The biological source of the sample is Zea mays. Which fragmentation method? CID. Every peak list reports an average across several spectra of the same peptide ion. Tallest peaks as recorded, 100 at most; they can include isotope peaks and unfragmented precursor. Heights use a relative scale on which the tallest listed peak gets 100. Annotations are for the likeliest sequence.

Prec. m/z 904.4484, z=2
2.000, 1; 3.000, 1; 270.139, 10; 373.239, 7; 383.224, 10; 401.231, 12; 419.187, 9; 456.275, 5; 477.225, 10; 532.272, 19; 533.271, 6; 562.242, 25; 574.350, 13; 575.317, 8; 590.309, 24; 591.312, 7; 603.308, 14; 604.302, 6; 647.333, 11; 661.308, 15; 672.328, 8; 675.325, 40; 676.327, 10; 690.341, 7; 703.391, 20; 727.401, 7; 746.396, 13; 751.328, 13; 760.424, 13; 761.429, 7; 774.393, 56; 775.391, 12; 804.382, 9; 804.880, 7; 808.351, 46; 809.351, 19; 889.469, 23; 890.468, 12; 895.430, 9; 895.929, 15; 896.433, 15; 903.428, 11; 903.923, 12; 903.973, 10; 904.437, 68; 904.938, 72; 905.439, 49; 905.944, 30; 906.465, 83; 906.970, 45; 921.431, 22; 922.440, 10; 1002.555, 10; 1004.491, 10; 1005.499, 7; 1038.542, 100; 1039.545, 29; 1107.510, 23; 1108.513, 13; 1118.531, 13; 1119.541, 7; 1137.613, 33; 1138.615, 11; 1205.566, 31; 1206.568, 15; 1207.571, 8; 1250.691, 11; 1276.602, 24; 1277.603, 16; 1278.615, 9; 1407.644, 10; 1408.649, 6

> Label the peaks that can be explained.
y5	574.350
y6	760.424
y7	889.469
y8	1004.491
y9	1118.531
y10	1205.566
y11	1276.602
y12	1407.644
b4	401.231
b5	532.272
b6	603.308
b7	690.341
b8	804.382
b3-H2O	270.139
b4-H2O	383.224
b7-H2O	672.328
a4	373.239
a6	575.317
precursor-H2O 2+	895.430
precursor-NH3 2+	895.929
precursor 2+	904.437
int SSLM	419.187
b5 M+1	533.271
b6 M+1	604.302
y6 M+1	761.429
y7 M+1	890.468
precursor-NH3 2+ M+1	896.433
precursor 2+ M+1	904.938
precursor 2+ M+2	905.439
precursor 2+ M+3	905.944
y8 M+1	1005.499
y9 M+1	1119.541
y10 M+1	1206.568
y10 M+2	1207.571
y11 M+1	1277.603
y11 M+2	1278.615
y12 M+1	1408.649

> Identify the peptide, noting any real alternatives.
ISSLMASNDEWSNLLK, high, 99%

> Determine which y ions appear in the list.
y5, y6, y7, y8, y9, y10, y11 and y12.

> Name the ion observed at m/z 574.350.
m/z 574.350 is identified as y5, representing the last 5 residues (SNLLK), charge 1+.

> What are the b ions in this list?
b4, b5, b6, b7 and b8.